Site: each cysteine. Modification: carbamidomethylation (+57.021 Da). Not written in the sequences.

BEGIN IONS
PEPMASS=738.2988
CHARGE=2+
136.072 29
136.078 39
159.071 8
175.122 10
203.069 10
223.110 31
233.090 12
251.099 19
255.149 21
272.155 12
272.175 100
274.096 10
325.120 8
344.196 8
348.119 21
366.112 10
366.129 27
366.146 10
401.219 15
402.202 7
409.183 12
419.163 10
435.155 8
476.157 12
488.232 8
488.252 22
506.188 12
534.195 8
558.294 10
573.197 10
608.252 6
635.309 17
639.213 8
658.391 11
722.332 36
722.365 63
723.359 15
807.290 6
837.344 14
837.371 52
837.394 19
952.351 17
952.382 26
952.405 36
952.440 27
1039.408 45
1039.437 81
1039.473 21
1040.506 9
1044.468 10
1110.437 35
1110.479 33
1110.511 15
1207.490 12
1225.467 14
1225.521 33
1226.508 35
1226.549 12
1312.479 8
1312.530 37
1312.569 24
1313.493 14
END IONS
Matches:
  YSDASDDSFSEPR: very strong
Modifications: none
Chemical formula: C61H86N16O27
Monoisotopic mass: 1474.5848 Da
Precursor error: -1.2 ppm
Share of listed intensity explained: 50%
Cleavages seen: 11 of 12
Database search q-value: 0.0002
Protein: CTP synthase 2 (CTPS2, Q9NRF8)
Protein positions: 567-579
Precursor neutral mass: 1474.583 Da
Order not shown by the fragments: D7-S8
Identified fragments:
136.078: Y immonium
175.122: y1
203.069: internal-SD
223.110: a2
233.090: b2-H2O
251.099: b2
255.149: y2-NH3
272.175: y2
348.119: b3-H2O
366.129: b3
401.219: y3
419.163: b4-H2O
488.252: y4
506.188: b5-H2O
635.309: y5
639.213: b6
837.371: y7
952.405: y8
1039.437: y9
1110.479: y10
1207.490: y11-H2O
1225.521: y11
1312.530: y12

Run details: The sample was prepared from Homo sapiens. Conditions of this sample: material: induced pluripotent stem cells; strain: 32R1-P32. The peptides come from proteins digested with trypsin. The mass spectrometer used for acquisition was TripleTOF 5600.